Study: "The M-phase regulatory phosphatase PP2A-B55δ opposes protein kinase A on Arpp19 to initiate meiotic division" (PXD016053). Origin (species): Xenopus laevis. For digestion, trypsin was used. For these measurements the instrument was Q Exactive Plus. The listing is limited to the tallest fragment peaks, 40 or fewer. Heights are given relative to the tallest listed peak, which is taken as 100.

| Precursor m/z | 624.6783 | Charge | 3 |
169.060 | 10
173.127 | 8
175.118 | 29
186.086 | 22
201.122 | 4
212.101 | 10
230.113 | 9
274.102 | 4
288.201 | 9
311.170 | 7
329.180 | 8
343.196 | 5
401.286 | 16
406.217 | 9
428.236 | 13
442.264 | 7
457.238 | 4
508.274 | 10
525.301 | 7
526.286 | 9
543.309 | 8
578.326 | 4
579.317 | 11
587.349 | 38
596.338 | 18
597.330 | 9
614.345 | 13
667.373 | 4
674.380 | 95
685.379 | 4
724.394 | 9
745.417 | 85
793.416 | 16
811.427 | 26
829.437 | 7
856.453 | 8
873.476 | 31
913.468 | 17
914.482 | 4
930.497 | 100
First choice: QTVLTAAGSIGQASGELLR
Match probability: 0.99
Matched intensity: 89% | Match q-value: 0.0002 | Measured neutral mass: 1871.013 Da
Peak labels:
  173.127 internal TV-CO
  175.118 y_1
  186.086 internal GQ
  201.122 internal TV
  212.101 b_2-H2O
  230.113 b_2
  274.102 internal SGE
  288.201 y_2
  311.170 b_3-H2O
  329.180 b_3
  401.286 y_3
  428.236 y_8-H2O++
  442.264 b_4
  457.238 y_9-NH3++
  525.301 b_5-H2O
  526.286 b_5-NH3
  543.309 b_5
  587.349 y_5
  596.338 b_6-H2O
  614.345 b_6
  667.373 b_7-H2O
  674.380 y_6
  685.379 b_7
  724.394 b_8-H2O
  745.417 y_7
  811.427 b_9-H2O
  829.437 b_9
  856.453 y_8-NH3
  873.476 y_8
  913.468 y_9-NH3
  930.497 y_9